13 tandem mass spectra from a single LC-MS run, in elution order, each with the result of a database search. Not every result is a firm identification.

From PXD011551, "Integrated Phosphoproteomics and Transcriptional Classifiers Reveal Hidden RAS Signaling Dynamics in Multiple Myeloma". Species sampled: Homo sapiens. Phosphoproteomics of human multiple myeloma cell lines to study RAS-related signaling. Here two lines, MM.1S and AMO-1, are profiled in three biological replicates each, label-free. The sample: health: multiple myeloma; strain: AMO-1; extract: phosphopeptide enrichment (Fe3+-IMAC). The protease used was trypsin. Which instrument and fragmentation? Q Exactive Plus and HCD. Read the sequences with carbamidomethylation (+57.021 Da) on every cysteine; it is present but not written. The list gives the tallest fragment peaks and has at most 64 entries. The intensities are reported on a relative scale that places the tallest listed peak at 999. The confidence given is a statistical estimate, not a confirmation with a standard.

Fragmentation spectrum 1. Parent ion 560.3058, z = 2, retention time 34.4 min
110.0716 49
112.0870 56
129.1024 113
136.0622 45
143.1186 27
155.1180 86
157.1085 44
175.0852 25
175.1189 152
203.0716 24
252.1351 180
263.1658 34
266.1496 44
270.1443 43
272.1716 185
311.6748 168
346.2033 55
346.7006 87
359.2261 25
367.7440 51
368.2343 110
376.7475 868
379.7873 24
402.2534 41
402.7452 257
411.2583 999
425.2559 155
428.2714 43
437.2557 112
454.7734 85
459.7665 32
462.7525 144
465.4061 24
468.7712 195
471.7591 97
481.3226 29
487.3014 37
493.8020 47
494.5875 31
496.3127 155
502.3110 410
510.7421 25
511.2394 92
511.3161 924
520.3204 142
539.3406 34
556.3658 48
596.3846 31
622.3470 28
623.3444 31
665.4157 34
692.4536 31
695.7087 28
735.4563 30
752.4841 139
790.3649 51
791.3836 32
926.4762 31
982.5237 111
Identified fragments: 175.1189 = y(1) +R; 272.1716 = y(2) +P; 428.2714 = y(3) +R; 556.3658 = y(4) +K; 752.4841 = y(6) +PV; 376.7475 = y(6)++; 157.1085 = y(1)-H2O; 539.3406 = y(4)-NH3; 735.4563 = y(6)-NH3; 368.2343 = y(6)-NH3++; 411.2583 = y(7)-H3PO4++; 454.7734 = y(8)-H3PO4++; 270.1443 = b(3)-H3PO4; 511.3161 = parent-H3PO4++; 481.3226 = internal-PVKR; 112.0870 = imm R-NH3
Assignment: LSS[Phospho]PVKRPR
Reliability: high, 99%
Next best: none in contention
PTMs: phosphorylation on S3
Chemical formula: C45H83N16O15P
Source protein: DNA (cytosine-5)-methyltransferase 1 (DNMT1, P26358)
Residues the ladder does not order: L1-S3, P4-V5

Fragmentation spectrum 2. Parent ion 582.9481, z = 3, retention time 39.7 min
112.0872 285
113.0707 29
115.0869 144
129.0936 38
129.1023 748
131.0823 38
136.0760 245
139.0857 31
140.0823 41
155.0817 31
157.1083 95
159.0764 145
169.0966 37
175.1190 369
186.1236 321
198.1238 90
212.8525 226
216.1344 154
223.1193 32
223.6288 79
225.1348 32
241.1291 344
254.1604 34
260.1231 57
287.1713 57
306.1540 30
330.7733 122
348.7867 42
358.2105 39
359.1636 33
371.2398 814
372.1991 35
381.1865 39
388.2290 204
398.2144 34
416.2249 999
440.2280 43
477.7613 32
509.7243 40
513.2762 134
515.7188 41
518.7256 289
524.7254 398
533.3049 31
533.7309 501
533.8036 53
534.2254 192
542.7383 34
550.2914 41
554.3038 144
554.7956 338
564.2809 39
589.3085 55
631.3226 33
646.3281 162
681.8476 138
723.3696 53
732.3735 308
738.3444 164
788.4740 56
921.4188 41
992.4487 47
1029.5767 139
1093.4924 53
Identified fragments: 175.1190 = y(1) +R; 371.2398 = y(3) +PV; 477.7613 = y(9)++; 554.7956 = y(11)++ +PG; 186.1236 = b(2) +GK; 287.1713 = b(3) +T; 358.2105 = b(4) +A; 157.1083 = y(1)-H2O; 589.3085 = y(12)-H3PO4++; 646.3281 = y(13)-H3PO4++; 681.8476 = y(14)-H3PO4++; 732.3735 = y(15)-H3PO4++; 169.0966 = b(2)-NH3; 550.2914 = parent-H3PO4+++; 372.1991 = internal-SGAR; 440.2280 = internal-ARPD; 112.0872 = imm R-NH3
Assignment: GKTANS[Phospho]PGSGARPDPVR
Reliability: high, 99%
Next best: none in contention
PTMs: phosphorylation on S6
Chemical formula: C68H116N25O27P
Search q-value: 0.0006
Source protein: Probable ATP-dependent RNA helicase DDX10 (DDX10, Q13206)
Residues the ladder does not order: G1-K2, N5-S6, P7-G8, S9-D14, P15-V16

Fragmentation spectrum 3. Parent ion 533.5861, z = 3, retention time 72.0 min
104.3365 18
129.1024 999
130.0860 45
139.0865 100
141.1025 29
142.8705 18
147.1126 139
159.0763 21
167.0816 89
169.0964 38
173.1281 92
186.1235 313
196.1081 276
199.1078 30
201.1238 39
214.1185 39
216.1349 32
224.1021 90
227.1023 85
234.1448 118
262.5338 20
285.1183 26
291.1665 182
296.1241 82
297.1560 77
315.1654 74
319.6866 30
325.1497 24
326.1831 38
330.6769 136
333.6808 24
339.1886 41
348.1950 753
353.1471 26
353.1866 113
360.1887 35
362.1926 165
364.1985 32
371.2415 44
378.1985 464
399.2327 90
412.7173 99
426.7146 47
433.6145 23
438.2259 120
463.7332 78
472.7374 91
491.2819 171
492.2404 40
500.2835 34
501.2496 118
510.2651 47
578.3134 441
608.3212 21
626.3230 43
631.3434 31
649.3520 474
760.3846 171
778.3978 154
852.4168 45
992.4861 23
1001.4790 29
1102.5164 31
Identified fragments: 147.1126 = y(1) +K; 234.1448 = y(2) +S; 291.1665 = y(3) +G; 378.1985 = y(4) +S; 491.2819 = y(5) +I; 578.3134 = y(6) +S; 649.3520 = y(7) +A; 778.3978 = y(8) +E; 438.2259 = y(9)++ +P; 186.1235 = b(2) +GK; 399.2327 = b(5) +GGV; 500.2835 = b(6) +T; 129.1024 = y(1)-H2O; 130.0860 = y(1)-NH3; 216.1349 = y(2)-H2O; 360.1887 = y(4)-H2O; 631.3434 = y(7)-H2O; 760.3846 = y(8)-H2O; 472.7374 = y(10)-H3PO4++; 501.2496 = y(11)-H3PO4++; 169.0964 = b(2)-NH3; 626.3230 = b(8)-H3PO4; 362.1926 = b(9)-H3PO4++; 852.4168 = b(10)-H3PO4; 426.7146 = b(10)-H3PO4++; 371.2415 = a(5); 159.0763 = internal-TG; 173.1281 = internal-VT-CO; 199.1078 = internal-PE-CO; 201.1238 = internal-VT; 214.1185 = internal-GGV; 227.1023 = internal-PE; 315.1654 = internal-GGVT
Assignment: GKGGVTGS[Phospho]PEASISGSK
Reliability: high, 99%
Next best: none in contention
PTMs: phosphorylation on S8
Chemical formula: C62H108N19O28P
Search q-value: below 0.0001
Source protein: Neuroblast differentiation-associated protein AHNAK (AHNAK, Q09666)
Residues the ladder does not order: G1-K2, G3-V5, G7-S8

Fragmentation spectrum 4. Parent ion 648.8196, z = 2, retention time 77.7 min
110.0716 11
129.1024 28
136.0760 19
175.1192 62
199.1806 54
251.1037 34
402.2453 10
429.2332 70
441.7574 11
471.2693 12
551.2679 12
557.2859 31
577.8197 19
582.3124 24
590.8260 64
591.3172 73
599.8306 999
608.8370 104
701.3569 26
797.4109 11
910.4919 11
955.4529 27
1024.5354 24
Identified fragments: 175.1192 = y(1) +R; 402.2453 = y(3) +LN; 955.4529 = y(7); 471.2693 = y(4)-H3PO4; 701.3569 = y(6)-H3PO4; 429.2332 = y(7)-H3PO4++; 797.4109 = b(7)-H3PO4; 910.4919 = b(8)-H3PO4; 1024.5354 = b(9)-H3PO4; 199.1806 = a(2); 599.8306 = parent-H3PO4++
Assignment: LIDRTES[Phospho]LNR
Reliability: fairly high, 90%
Next best: LIDRT[Phospho]ESLNR (very low, 10%)
These differ only in where the modification sits.
PTMs: phosphorylation on S7
Chemical formula: C50H90N17O21P
Source protein: Lymphocyte-specific protein 1 (LSP1, P33241)
Residues the ladder does not order: L1-D3, R4-S7, L8-N9

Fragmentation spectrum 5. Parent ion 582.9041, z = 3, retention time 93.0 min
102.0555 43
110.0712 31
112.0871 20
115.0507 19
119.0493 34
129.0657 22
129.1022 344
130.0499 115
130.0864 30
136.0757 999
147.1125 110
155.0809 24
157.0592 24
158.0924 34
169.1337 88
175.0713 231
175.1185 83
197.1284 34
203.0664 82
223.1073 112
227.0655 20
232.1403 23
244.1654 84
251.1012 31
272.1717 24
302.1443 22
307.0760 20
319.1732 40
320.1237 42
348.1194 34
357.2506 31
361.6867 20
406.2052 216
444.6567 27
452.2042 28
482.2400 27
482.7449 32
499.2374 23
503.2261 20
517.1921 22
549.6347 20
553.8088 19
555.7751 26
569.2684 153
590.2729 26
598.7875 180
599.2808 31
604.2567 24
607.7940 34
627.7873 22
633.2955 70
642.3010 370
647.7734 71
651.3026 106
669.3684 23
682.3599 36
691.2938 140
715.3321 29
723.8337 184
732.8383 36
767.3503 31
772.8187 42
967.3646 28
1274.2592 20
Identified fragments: 175.1185 = y(1) +R; 232.1403 = y(2) +G; 319.1732 = y(3) +S; 406.2052 = y(4) +S; 569.2684 = y(5) +Y; 682.3599 = y(6) +L; 604.2567 = y(10)++; 647.7734 = y(11)++ +S; 691.2938 = y(12)++ +S; 772.8187 = y(13)++ +Y; 203.0664 = b(2) +DS; 158.0924 = y(1)-NH3; 302.1443 = y(3)-NH3; 598.7875 = y(11)-H3PO4++; 642.3010 = y(12)-H3PO4++; 723.8337 = y(13)-H3PO4++; 767.3503 = y(14)-H3PO4++; 348.1194 = b(3)-H2O; 967.3646 = b(9)-H3PO4; 175.0713 = a(2); 223.1073 = internal-SY-CO; 251.1012 = internal-SY; 112.0871 = imm R-NH3; 136.0757 = imm Y
Assignment: DSYSSSRS[Phospho]DLYSSGR
Reliability: low, 45%
Next best: DSYSSS[Phospho]RSDLYSSGR (low, 45%)
These differ only in where the modification sits.
Source protein: RNA-binding motif protein, X chromosome (RBMX, P38159)

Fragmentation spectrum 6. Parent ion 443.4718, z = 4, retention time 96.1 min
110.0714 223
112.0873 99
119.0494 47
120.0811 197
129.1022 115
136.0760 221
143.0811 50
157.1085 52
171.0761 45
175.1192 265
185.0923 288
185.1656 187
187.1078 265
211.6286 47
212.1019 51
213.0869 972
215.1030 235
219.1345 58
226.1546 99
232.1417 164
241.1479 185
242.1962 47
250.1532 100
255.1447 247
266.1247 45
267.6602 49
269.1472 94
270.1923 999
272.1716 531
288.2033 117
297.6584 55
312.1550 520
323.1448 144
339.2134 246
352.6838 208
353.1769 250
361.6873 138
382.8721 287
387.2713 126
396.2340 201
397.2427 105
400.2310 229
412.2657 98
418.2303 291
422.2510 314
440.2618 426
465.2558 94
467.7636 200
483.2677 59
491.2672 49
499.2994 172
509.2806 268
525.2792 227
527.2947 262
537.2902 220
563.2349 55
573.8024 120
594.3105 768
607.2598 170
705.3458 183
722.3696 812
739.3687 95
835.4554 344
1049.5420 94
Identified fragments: 175.1192 = y(1) +R; 272.1716 = y(2) +P; 400.2310 = y(3) +Q; 537.2902 = y(4) +H; 269.1472 = y(4)++; 594.3105 = y(5) +G; 297.6584 = y(5)++; 722.3696 = y(6) +Q; 361.6873 = y(6)++; 835.4554 = y(7) +I; 418.2303 = y(7)++; 467.7636 = y(8)++ +V; 1049.5420 = y(9) +D; 525.2792 = y(9)++; 573.8024 = y(10)++ +P; 382.8721 = y(10)+++; 270.1923 = b(2) +RL; 157.1085 = y(1)-H2O; 255.1447 = y(2)-NH3; 705.3458 = y(6)-NH3; 353.1769 = y(6)-NH3++; 339.2134 = b(3)-H3PO4; 440.2618 = b(4)-H3PO4; 527.2947 = b(5)-H3PO4; 607.2598 = b(5)-H2O; 739.3687 = b(7)-H3PO4; 242.1962 = a(2); 185.0923 = internal-SP; 187.1078 = internal-DV-CO; 213.0869 = internal-PD; 215.1030 = internal-DV; 266.1247 = internal-HQ; 312.1550 = internal-PDV; 323.1448 = internal-QGH; 110.0714 = imm H; 112.0873 = imm R-NH3
Assignment: RLS[Phospho]TSPDVIQGHQPR
Reliability: medium, 80%
Next best: RLSTS[Phospho]PDVIQGHQPR (very low, 10%); RLST[Phospho]SPDVIQGHQPR (very low, 10%)
These differ only in where the modification sits.
Source protein: Ubiquitin-conjugating enzyme E2 J1 (UBE2J1, Q9Y385)

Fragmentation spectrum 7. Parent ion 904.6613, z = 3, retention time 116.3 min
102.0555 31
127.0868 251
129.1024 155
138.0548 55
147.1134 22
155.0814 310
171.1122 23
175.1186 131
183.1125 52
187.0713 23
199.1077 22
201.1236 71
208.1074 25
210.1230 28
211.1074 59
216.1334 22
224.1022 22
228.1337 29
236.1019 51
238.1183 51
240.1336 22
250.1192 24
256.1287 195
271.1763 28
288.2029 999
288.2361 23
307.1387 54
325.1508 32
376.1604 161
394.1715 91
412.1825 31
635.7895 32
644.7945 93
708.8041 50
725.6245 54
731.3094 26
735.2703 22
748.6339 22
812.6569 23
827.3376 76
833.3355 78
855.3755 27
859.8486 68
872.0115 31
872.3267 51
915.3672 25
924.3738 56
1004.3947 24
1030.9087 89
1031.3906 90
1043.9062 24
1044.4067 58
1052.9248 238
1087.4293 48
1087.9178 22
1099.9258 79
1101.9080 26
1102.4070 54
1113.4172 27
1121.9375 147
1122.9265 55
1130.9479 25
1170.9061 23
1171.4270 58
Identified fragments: 175.1186 = y(1) +R; 288.2029 = y(2) +L; 1101.9080 = y(18)++; 155.0814 = b(2) +GP; 256.1287 = b(3) +T; 271.1763 = y(2)-NH3; 644.7945 = y(11)-H3PO4++; 859.8486 = y(15)-H3PO4++; 924.3738 = y(16)-H3PO4++; 1004.3947 = y(17)-H3PO4++; 1052.9248 = y(18)-H3PO4++; 238.1183 = b(3)-H2O; 325.1508 = b(4)-H2O; 412.1825 = b(5)-H3PO4; 1113.4172 = b(11)-H3PO4; 127.0868 = a(2); 228.1337 = a(3); 171.1122 = internal-PT-CO; 187.0713 = internal-EG; 199.1077 = internal-PT; 102.0555 = imm E; 1102.4070 = y(18)++ 13C
Assignment: GPTSS[Phospho]PCEEEGDEGEEDRT[Phospho]SDLR
Reliability: very low, 35%
Next best: GPTSS[Phospho]PCEEEGDEGEEDRTS[Phospho]DLR (very low, 35%); GPTS[Phospho]SPCEEEGDEGEEDRT[Phospho]SDLR (very low, 5%); GPTS[Phospho]SPCEEEGDEGEEDRTS[Phospho]DLR (very low, 5%)
These differ only in where the modification sits.
Source protein: Zinc finger CCCH domain-containing protein 18 (ZC3H18, Q86VM9)

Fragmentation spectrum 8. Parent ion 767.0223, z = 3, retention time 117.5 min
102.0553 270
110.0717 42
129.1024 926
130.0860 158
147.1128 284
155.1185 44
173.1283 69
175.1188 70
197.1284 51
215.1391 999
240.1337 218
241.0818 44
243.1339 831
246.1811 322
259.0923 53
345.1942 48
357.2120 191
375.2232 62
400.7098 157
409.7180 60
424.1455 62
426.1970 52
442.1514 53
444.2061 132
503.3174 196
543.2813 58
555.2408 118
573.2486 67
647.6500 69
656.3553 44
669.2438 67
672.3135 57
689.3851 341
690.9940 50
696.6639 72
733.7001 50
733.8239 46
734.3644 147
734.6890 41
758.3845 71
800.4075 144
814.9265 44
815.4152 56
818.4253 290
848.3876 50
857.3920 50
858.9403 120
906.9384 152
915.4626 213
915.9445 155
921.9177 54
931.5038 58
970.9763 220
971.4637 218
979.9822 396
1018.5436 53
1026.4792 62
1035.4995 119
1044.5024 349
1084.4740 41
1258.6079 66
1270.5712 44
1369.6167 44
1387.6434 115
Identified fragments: 147.1128 = y(1) +K; 246.1811 = y(2) +V; 375.2232 = y(3) +E; 503.3174 = y(4) +K; 689.3851 = y(6) +GE; 345.1942 = y(6)++; 818.4253 = y(7) +E; 409.7180 = y(7)++; 931.5038 = y(8) +I; 243.1339 = b(2) +IE; 573.2486 = b(5) +ENS; 129.1024 = y(1)-H2O; 130.0860 = y(1)-NH3; 357.2120 = y(3)-H2O; 800.4075 = y(7)-H2O; 400.7098 = y(7)-H2O++; 1258.6079 = y(11)-H3PO4; 1387.6434 = y(12)-H3PO4; 758.3845 = y(13)-H3PO4++; 814.9265 = y(14)-H3PO4++; 915.4626 = y(16)-H3PO4++; 979.9822 = y(17)-H3PO4++; 1044.5024 = y(18)-H3PO4++; 1084.4740 = y(18)-H2O++; 555.2408 = b(5)-H2O; 1270.5712 = b(11)-H3PO4; 215.1391 = a(2); 734.3644 = parent-H3PO4+++; 241.0818 = internal-EE-H2O; 259.0923 = internal-EE; 444.2061 = internal-ENSL; 102.0553 = imm E
Assignment: IEENSLKEEES[Phospho]IEGEKEVK
Reliability: fairly high, 95%
Next best: none in contention
PTMs: phosphorylation on S11
Chemical formula: C93H156N23O42P
Source protein: Chromodomain-helicase-DNA-binding protein 4 (CHD4, Q14839)
Residues the ladder does not order: I1-E2, E3-S5, L6-S11, G14-E15

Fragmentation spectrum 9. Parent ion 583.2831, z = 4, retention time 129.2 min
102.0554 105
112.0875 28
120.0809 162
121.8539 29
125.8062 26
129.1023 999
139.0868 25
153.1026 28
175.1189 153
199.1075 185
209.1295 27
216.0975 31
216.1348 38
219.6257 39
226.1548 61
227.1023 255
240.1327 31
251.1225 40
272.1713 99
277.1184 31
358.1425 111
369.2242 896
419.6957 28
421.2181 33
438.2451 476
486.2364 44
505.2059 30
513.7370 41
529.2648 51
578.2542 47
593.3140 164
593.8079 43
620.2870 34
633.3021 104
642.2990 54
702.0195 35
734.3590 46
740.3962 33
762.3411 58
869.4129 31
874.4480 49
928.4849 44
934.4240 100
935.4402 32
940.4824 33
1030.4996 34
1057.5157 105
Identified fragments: 175.1189 = y(1) +R; 272.1713 = y(2) +P; 369.2242 = y(3) +P; 251.1225 = y(6)+++ +SKS[Phospho]; 419.6957 = y(7)++ +S; 513.7370 = y(9)++ +ST; 578.2542 = y(10)++ +E; 642.2990 = y(11)++ +K; 734.3590 = y(13)++ +AI; 226.1548 = b(2) +KP; 486.2364 = b(4) +EM; 633.3021 = b(5) +F; 762.3411 = b(6) +E; 934.4240 = b(8) +TA; 438.2451 = y(4)-H3PO4; 219.6257 = y(4)-H3PO4++; 740.3962 = y(7)-H3PO4; 928.4849 = y(9)-H3PO4; 1057.5157 = y(10)-H3PO4; 529.2648 = y(10)-H3PO4++; 593.3140 = y(11)-H3PO4++; 209.1295 = b(2)-NH3; 1030.4996 = b(9)-NH3; 199.1075 = internal-PE-CO; 216.1348 = internal-SK; 227.1023 = internal-PE; 277.1184 = internal-FE; 358.1425 = internal-PEM; 102.0554 = imm E; 112.0875 = imm R-NH3; 120.0809 = imm F
Assignment: KPEMFETAIKESTSSKS[Phospho]PPR
Reliability: high, 98%
Next best: none in contention
PTMs: phosphorylation on S17
Chemical formula: C97H161N26O36PS
Source protein: General transcription factor II-I (GTF2I, P78347)
Residues the ladder does not order: K1-P2, E3-M4, S12-T13, S15-S17

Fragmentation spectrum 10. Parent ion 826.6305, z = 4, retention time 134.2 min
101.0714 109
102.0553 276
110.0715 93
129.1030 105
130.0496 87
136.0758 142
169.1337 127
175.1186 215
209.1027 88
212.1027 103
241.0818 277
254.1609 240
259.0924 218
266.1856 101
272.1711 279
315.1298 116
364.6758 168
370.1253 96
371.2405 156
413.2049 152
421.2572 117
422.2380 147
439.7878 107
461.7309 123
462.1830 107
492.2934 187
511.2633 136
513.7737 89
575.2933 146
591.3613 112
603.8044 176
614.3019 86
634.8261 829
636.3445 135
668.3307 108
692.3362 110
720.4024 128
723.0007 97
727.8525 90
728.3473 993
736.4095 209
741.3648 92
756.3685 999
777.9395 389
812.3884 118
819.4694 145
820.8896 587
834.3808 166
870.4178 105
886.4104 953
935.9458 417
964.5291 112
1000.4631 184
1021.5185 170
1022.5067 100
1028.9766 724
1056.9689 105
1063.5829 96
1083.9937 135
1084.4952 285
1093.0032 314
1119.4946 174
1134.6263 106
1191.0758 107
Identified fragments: 175.1186 = y(1) +R; 371.2405 = y(3) +PV; 513.7737 = y(10)++; 634.8261 = y(12)++ +NQ; 692.3362 = y(13)++ +D; 727.8525 = y(14)++ +A; 756.3685 = y(15)++ +G; 820.8896 = y(16)++ +E; 886.4104 = y(17)++ +M; 935.9458 = y(18)++ +V; 1000.4631 = y(19)++ +E; 1028.9766 = y(20)++ +G; 1093.0032 = y(21)++ +Q; 1191.0758 = y(23)++ +PV; 254.1609 = b(2) +RP; 1119.4946 = b(9); 1083.9937 = y(21)-H2O++; 1084.4952 = y(21)-NH3++; 614.3019 = b(5)-H3PO4; 728.3473 = b(6)-H3PO4; 364.6758 = b(6)-H3PO4++; 413.2049 = b(7)-H3PO4++; 461.7309 = b(8)-H3PO4++; 1021.5185 = b(9)-H3PO4; 511.2633 = b(9)-H3PO4++; 575.2933 = b(10)-H3PO4++; 603.8044 = b(11)-H3PO4++; 668.3307 = b(12)-H3PO4++; 212.1027 = internal-NP; 315.1298 = internal-QGE; 422.2380 = internal-PPVQ; 101.0714 = imm Q; 102.0553 = imm E; 136.0758 = imm Y
Assignment: RPQYS[Phospho]NPPVQGEVMEGADNQGAGEQGRPVR
Reliability: high, 99%
Next best: none in contention
PTMs: phosphorylation on S5
Chemical formula: C133H212N45O50PS
Source protein: Y-box-binding protein 1 (YBX1, P67809)
Residues the ladder does not order: R1-P2, Q3-P7, P8-V9, N19-Q20, G21-R27, P28-V29

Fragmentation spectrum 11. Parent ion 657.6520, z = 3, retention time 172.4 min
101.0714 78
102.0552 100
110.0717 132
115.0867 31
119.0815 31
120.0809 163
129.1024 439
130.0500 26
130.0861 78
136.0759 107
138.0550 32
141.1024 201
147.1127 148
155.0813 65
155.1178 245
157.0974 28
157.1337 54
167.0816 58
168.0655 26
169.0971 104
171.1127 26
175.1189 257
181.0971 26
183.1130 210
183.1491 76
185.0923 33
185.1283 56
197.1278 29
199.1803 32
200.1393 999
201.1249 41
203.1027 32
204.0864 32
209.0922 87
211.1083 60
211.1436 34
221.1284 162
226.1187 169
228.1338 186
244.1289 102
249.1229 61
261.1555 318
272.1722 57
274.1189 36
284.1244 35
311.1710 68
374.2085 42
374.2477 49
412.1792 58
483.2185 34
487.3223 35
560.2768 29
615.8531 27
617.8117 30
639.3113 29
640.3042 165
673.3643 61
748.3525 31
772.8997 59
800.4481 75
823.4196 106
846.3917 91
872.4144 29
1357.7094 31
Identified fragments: 147.1127 = y(1) +K; 261.1555 = y(2) +N; 487.3223 = y(4) +LI; 800.4481 = y(7) +PSE; 617.8117 = y(10)++ +PRT[Phospho]; 748.3525 = y(12)++ +TC; 872.4144 = y(14)++ +TF; 228.1338 = b(2) +NI; 129.1024 = y(1)-H2O; 130.0861 = y(1)-NH3; 244.1289 = y(2)-NH3; 772.8997 = y(13)-H3PO4++; 823.4196 = y(14)-H3PO4++; 211.1083 = b(2)-NH3; 311.1710 = b(3)-H2O; 200.1393 = a(2); 102.0552 = imm E; 120.0809 = imm F
Assignment: NITFTCPRT[Phospho]PSELINK
Reliability: fairly high, 95%
Next best: none in contention
PTMs: phosphorylation on T9
Chemical formula: C82H136N23O29PS
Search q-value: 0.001
Source protein: Isoform 4 of Microtubule-associated protein 4 (MAP4, P27816-4)
Residues the ladder does not order: N1-I2, T3-F4, T5-C6, P7-T9, P10-E12

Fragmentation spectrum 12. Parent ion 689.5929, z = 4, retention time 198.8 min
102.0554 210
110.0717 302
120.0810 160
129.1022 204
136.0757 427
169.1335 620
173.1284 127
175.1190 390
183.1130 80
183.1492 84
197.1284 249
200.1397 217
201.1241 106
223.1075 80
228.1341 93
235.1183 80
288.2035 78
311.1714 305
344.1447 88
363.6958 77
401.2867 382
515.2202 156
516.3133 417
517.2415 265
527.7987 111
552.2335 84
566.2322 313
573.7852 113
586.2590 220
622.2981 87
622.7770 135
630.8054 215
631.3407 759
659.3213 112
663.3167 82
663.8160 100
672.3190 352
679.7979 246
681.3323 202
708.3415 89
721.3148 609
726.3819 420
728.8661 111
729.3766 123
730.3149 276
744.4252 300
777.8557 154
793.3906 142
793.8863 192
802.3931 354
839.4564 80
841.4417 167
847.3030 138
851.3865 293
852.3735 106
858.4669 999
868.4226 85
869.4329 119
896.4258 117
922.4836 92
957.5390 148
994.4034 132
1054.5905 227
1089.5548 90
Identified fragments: 175.1190 = y(1) +R; 288.2035 = y(2) +I; 401.2867 = y(3) +L; 516.3133 = y(4) +D; 631.3407 = y(5) +D; 744.4252 = y(6) +I; 858.4669 = y(7) +N; 957.5390 = y(8) +V; 1054.5905 = y(9) +P; 527.7987 = y(9)++; 994.4034 = b(9); 566.2322 = b(10)++ +H; 622.7770 = b(11)++ +I; 679.7979 = b(12)++ +N; 730.3149 = b(13)++ +T; 851.3865 = b(15)++ +IE; 841.4417 = y(7)-NH3; 515.2202 = b(5)-H3PO4; 586.2590 = b(6)-H3PO4; 896.4258 = b(9)-H3PO4; 517.2415 = b(10)-H3PO4++; 573.7852 = b(11)-H3PO4++; 630.8054 = b(12)-H3PO4++; 681.3323 = b(13)-H3PO4++; 721.3148 = b(13)-H2O++; 777.8557 = b(14)-H2O++; 802.3931 = b(15)-H3PO4++; 169.1335 = internal-PV-CO; 197.1284 = internal-PV; 200.1397 = internal-IN-CO; 228.1341 = internal-IN; 311.1714 = internal-PNV; 344.1447 = internal-IDD; 102.0554 = imm E; 110.0717 = imm H
Assignment: DRSSS[Phospho]APNVHINTIEPVNIDDLIR
Reliability: low, 40%
Next best: DRSS[Phospho]SAPNVHINTIEPVNIDDLIR (very low, 30%); DRS[Phospho]SSAPNVHINTIEPVNIDDLIR (very low, 25%)
These differ only in where the modification sits.
Source protein: Serine/threonine-protein kinase B-raf (BRAF, P15056)

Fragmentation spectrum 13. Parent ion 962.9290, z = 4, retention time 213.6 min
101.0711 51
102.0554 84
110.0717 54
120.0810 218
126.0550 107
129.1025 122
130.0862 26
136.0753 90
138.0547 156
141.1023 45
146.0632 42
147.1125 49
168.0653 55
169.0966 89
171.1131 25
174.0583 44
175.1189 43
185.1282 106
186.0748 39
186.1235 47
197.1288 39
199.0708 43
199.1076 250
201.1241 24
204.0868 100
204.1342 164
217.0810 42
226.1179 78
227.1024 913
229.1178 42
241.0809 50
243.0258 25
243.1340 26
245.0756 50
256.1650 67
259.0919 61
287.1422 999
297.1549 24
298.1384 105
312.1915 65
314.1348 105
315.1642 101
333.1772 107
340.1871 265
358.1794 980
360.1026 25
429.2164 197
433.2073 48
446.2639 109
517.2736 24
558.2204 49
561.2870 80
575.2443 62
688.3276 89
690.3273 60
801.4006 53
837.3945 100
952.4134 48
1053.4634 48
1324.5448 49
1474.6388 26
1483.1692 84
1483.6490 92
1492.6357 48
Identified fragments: 147.1125 = y(1) +K; 204.1342 = y(2) +G; 333.1772 = y(3) +E; 446.2639 = y(4) +I; 561.2870 = y(5) +D; 690.3273 = y(6) +E; 837.3945 = y(7) +F; 1053.4634 = y(9) +TD; 1492.6357 = y(25)++; 174.0583 = b(1) +[Acetyl]-M; 287.1422 = b(2) +I; 358.1794 = b(3) +A; 429.2164 = b(4) +A; 129.1025 = y(1)-H2O; 130.0862 = y(1)-NH3; 186.1235 = y(2)-H2O; 315.1642 = y(3)-H2O; 1324.5448 = y(12)-H3PO4; 146.0632 = a(1); 141.1023 = internal-AP-CO; 169.0966 = internal-AP; 171.1131 = internal-PT-CO; 185.1282 = internal-IA; 199.0708 = internal-TD-H2O; 199.1076 = internal-PT; 201.1241 = internal-DI-CO; 217.0810 = internal-TD; 227.1024 = internal-PE; 229.1178 = internal-DI; 243.1340 = internal-EI; 245.0756 = internal-ED; 256.1650 = internal-IAA; 298.1384 = internal-APE; 312.1915 = internal-IPT; 314.1348 = internal-PTD; 340.1871 = internal-PEI; 575.2443 = internal-PTDFN; 688.3276 = internal-PTDFNL; 101.0711 = imm Q; 102.0554 = imm E; 110.0717 = imm H; 120.0810 = imm F
Assignment: [Acetyl]-MIAAPEIPTDFNLLQESETHFS[Phospho]SDTDFEDIEGK
Reliability: very low, 35%
Next best: [Acetyl]-MIAAPEIPTDFNLLQESETHFSS[Phospho]DTDFEDIEGK (very low, 35%); [Acetyl]-MIAAPEIPTDFNLLQES[Phospho]ETHFSSDTDFEDIEGK (very low, 10%); [Acetyl]-MIAAPEIPTDFNLLQESET[Phospho]HFSSDTDFEDIEGK (very low, 5%)
These differ only in where the modification sits.
Source protein: Cohesin subunit SA-2 (STAG2, Q8N3U4)